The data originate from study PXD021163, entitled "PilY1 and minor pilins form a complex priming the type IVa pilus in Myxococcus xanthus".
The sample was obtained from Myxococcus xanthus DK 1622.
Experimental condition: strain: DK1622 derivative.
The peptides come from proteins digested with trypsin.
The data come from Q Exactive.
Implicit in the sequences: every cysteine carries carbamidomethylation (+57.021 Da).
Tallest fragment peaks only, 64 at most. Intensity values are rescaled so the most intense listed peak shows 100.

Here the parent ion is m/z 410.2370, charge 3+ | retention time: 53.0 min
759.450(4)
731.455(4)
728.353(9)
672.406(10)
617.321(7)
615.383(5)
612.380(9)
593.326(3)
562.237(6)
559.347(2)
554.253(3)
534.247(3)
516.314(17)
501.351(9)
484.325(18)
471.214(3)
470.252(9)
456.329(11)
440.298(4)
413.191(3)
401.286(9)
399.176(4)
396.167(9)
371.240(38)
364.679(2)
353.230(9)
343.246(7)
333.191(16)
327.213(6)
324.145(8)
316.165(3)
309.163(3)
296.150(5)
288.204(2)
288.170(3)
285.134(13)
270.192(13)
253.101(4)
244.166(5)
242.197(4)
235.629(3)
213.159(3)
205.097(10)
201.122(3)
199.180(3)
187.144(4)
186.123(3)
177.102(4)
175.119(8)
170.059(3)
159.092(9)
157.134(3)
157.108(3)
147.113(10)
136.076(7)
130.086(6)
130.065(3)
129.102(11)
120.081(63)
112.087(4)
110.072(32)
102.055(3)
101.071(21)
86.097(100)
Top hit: RITLQFHWK
ID confidence: 0.99
Next best: none
Mass error: +1.2 ppm | Intensity explained: 74% | Cleavages seen: 7 of 8 | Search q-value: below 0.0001 | Neutral mass: 1227.689 Da
Marked peaks:
147.113: y1
333.191: y2
470.252: y3
235.629: y3²⁺
617.321: y4
309.163: y4²⁺
270.192: b2
371.240: b3
186.123: b3²⁺
484.325: b4
612.380: b5
759.450: b6
129.102: y1-H2O
130.086: y1-NH3
316.165: y2-NH3
728.353: y5-NH3
364.679: y5-NH3²⁺
353.230: b3-H2O
242.197: a2
343.246: a3
456.329: a4
731.455: a6
285.134: internal FH
296.150: internal HW-CO
324.145: internal HW
413.191: internal QFH
471.214: internal FHW
86.097: Imm-L/I
101.071: Imm-Q
110.072: Imm-H
112.087: Imm-R-NH3
120.081: Imm-F
159.092: Imm-W